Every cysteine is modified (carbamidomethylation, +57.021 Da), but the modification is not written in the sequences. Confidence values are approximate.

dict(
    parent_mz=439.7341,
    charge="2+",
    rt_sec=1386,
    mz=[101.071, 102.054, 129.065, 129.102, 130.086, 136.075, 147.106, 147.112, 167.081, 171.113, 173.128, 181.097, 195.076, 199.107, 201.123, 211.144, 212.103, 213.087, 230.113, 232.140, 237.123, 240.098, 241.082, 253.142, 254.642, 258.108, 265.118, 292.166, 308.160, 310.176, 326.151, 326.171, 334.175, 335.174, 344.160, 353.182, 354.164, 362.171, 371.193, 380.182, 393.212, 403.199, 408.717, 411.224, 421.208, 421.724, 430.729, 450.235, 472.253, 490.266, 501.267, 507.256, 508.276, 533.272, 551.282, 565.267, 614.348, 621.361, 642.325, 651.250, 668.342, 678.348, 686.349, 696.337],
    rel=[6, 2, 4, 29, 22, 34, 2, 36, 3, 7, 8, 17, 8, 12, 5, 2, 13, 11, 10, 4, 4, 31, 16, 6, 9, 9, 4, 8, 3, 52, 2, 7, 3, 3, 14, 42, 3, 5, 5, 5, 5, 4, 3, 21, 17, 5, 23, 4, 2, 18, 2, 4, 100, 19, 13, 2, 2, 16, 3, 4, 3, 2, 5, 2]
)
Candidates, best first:
1. QEIPTYK (firm)
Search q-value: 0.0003
Source protein: Phenazine biosynthesis protein PhzF family (Fjoh_0855, A5FLM5)
Location: 140-146
Precursor neutral mass: 877.454 Da
Residues whose order the peaks leave open: Q1-E2
Assigned peaks: y1+ +K (147.112) | y2+ +Y (310.176) | y3+ +T (411.224) | y4+ +P (508.276) | y4++ (254.642) | y5+ +I (621.361) | b2+ +QE (258.108) | b3+ +I (371.193) | y1-H2O+ (129.102) | y1-NH3+ (130.086) | y2-H2O+ (292.166) | y3-H2O+ (393.212) | y4-H2O+ (490.266) | b2-H2O+ (240.098) | b2-NH3+ (241.082) | b3-H2O+ (353.182) | b3-NH3+ (354.164) | b4-H2O+ (450.235) | b5-H2O+ (551.282) | a1+ (101.071) | a2+ (230.113) | precursor-H2O++ (430.729) | int(PT-CO) (171.113) | int(PT-H2O) (181.097) | int(PT) (199.107) | int(IP) (211.144) | int(TY-CO) (237.123) | int(TY) (265.118) | int(PTY-H2O) (344.160) | int(PTY) (362.171) | Imm-E (102.054) | Imm-Y (136.075)

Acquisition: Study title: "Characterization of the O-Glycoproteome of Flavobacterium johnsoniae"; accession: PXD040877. Sample source (organism): Flavobacterium johnsoniae UW101. Digestion of the proteins employed trypsin. Acquisition instrument: Orbitrap Fusion Lumos.